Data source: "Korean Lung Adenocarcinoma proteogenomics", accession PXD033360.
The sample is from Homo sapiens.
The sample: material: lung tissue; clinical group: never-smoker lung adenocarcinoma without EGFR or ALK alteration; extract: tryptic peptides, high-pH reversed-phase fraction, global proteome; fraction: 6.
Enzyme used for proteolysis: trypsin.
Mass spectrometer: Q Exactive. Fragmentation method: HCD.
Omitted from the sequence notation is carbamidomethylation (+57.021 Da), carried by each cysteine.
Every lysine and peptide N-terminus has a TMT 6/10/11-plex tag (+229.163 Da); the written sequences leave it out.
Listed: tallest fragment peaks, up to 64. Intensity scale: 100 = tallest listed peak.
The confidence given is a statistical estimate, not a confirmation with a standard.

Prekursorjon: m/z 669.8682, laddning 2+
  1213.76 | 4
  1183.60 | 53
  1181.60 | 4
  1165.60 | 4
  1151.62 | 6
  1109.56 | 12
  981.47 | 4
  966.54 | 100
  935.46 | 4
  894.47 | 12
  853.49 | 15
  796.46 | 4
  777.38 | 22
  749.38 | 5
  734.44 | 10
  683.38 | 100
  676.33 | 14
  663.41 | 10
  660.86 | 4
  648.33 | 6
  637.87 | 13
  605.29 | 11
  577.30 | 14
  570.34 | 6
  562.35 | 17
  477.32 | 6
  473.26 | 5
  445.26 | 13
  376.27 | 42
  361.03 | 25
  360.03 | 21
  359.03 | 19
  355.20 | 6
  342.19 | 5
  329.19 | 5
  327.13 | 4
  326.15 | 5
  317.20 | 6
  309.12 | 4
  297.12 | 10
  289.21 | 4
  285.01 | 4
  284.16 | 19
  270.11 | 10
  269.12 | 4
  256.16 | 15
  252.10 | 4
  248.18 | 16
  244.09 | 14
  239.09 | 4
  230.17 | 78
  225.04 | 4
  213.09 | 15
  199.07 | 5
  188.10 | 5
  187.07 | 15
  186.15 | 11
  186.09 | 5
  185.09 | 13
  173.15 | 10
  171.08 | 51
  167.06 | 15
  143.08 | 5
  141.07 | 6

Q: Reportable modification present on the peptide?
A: No reportable modification.

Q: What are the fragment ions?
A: y1 +K = 376.27 | y2 +W = 562.35 | y3 +T = 663.41 | y4 +A = 734.44 | y5 +C = 894.47 | b1 +S = 317.20 | b2 +Q = 445.26 | b3 +C = 605.29 | b4 +A = 676.33 | b5 +T = 777.38 | a1 = 289.21 | a3 = 577.30 | a4 = 648.33 | a5 = 749.38 | parent-18^2 = 660.86 | tag ion = 230.17

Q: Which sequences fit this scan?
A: {"SQCATWK": 0.99}

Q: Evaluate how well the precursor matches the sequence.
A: The calculated m/z equals 669.8657; accordingly, the error equals +3.8 ppm.

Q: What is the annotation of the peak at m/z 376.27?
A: At m/z 376.27: y1, corresponding to the last residue (K), charge 1+.

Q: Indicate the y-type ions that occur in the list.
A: y1, y2, y3, y4 and y5.